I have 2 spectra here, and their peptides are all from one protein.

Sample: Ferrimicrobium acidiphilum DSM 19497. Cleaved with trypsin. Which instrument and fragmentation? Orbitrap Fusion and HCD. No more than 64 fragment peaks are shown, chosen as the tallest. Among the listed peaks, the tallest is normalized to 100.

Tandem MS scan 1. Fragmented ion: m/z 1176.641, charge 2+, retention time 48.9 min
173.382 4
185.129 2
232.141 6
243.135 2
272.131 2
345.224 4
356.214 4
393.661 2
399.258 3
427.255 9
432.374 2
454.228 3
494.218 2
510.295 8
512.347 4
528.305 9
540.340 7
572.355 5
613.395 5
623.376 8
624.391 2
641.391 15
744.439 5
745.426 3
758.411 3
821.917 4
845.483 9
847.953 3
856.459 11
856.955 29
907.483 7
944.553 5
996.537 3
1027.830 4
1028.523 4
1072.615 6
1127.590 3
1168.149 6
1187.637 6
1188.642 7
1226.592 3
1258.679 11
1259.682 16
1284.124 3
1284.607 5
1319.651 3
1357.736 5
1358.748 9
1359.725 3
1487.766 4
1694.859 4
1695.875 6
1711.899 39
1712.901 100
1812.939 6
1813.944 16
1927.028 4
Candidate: ALLELTPQEVADQVTTANLLGR (99%)
Peak assignments: y16 1711.899; y12 13C 1259.682; b6 641.391; y12 1258.679; y16++ 856.459; y8 845.483; y13 13C 1358.748; b4 427.255; b6-H2O 623.376; b5 540.340; y11 13C 1188.642; y11 1187.637; y17 1812.939; precursor-NH3++ 1168.149; y16-NH3 13C 1695.875; y10 1072.615; y2 232.141; y7 744.439; y13 1357.736; y9 944.553; y5 572.355; a6 613.395; y3 345.224; a5 512.347; y16-NH3 1694.859; y16-NH3++ 847.953; a4 399.258; int PQEV 454.228; b2 185.129

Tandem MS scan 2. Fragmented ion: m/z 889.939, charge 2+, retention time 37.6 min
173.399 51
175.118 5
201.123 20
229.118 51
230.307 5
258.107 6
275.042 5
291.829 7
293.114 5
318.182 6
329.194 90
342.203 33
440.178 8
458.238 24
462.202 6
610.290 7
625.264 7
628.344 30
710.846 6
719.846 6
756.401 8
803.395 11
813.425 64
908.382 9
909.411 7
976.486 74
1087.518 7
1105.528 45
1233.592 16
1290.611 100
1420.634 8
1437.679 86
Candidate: DLIFGQEYGQGLEPGR (99%)
Peak assignments: y12 1290.611; y3 329.194; y13 1437.679; y9 976.486; y8 813.425; b2 229.118; y10 1105.528; b3 342.203; y6 628.344; y4 458.238; a2 201.123; y11 1233.592; b7 803.395; y7 756.401; y10-H2O 1087.518; int IFG 318.182; int FGQE 462.202; int QE 258.107; y1 175.118; int EY 293.114

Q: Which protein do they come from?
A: NADH-quinone oxidoreductase subunit 1 (nqo1, A0A0D8FWY3).

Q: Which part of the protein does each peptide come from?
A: ALLELTPQEVADQVTTANLLGR (33-54), DLIFGQEYGQGLEPGR (263-278).

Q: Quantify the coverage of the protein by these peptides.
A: Coverage 9% (38/431 residues).